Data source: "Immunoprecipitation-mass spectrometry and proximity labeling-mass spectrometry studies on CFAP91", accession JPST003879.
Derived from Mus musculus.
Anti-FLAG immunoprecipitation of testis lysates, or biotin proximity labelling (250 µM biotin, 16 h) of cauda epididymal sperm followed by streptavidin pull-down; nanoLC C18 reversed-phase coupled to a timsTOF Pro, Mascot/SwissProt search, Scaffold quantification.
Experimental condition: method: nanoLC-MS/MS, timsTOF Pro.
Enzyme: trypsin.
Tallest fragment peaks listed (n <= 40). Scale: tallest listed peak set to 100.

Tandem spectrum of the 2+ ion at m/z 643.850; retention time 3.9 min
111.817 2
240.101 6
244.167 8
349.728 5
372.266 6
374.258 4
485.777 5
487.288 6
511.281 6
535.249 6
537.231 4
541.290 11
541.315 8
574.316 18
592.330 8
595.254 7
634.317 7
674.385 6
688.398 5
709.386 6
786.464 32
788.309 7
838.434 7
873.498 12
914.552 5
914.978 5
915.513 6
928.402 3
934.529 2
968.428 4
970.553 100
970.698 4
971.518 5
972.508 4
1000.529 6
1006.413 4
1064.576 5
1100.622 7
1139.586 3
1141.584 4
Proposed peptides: {"STQPSLVSDKPK": 0.99}
Mods: none | Formula: C55H95N15O20 | Calculated mass: 1285.6878 Da | Matched intensity: 55% | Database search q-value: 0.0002 | Protein's organism: Mus musculus | Order not shown by the fragments: S1-Q3, L6-V7, P11-K12
Peak identities: 244.167 (y2+) | 372.266 (y3+) | 487.288 (y4+) | 574.316 (y5+) | 786.464 (y7+) | 873.498 (y8+) | 970.553 (y9+) | 485.777 (y9++) | 541.290 (y10-NH3++)